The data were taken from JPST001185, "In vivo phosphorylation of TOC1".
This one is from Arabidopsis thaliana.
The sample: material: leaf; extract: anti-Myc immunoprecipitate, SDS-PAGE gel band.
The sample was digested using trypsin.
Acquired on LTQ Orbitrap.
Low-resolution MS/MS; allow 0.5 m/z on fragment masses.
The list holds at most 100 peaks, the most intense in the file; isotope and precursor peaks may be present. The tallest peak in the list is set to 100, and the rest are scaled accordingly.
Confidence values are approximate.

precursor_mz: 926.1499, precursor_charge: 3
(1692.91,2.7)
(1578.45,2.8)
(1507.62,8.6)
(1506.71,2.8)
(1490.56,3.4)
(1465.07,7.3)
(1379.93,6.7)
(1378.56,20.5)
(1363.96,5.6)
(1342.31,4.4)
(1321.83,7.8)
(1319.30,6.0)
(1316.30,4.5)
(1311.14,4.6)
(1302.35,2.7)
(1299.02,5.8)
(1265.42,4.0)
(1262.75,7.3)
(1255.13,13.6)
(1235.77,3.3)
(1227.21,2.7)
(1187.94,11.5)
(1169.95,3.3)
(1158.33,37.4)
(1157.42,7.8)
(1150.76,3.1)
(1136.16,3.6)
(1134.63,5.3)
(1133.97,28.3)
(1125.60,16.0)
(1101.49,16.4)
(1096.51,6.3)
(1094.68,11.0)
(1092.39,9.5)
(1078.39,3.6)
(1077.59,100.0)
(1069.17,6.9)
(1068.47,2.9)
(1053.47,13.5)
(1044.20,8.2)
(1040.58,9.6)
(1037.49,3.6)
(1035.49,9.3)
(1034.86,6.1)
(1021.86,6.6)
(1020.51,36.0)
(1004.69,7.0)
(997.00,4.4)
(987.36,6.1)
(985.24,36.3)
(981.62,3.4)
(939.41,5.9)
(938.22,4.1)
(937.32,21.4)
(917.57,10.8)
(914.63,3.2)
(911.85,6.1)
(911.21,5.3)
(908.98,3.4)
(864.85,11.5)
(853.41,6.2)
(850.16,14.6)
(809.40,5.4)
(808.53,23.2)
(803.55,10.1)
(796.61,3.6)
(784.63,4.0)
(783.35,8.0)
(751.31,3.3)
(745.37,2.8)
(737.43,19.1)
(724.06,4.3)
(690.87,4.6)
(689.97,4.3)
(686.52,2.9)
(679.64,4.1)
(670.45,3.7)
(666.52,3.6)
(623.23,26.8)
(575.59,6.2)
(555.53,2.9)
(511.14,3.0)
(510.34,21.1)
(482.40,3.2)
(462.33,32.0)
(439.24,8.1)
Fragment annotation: 462.33 [y4+], 803.55 [y7+ +IDL], 985.24 [y18++], 1020.51 [y19++ +A], 1077.59 [y20++ +N], 1133.97 [y21++ +L], 1227.21 [y23++ +DA], 439.24 [b4+], 510.34 [b5+ +A], 737.43 [b7+ +LN], 808.53 [b8+ +A], 1044.20 [b20++], 1101.49 [b21++ +D], 1158.33 [b22++ +L], 809.40 [b8+ isotope]
Match: (pyro)-QVIDALNAEGPDIDIILAEIDLPM(ox)AK [secure]
Mods: cyclisation to pyroglutamate on the N-terminus and oxidation on M24
Elemental formula: C123H202N28O42S
Precursor error: +1.0 ppm
Backbone bonds with an ion: 10 of 25
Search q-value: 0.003
Order not fixed by the main ion series: Q1-I3, E9-E19, P23-K26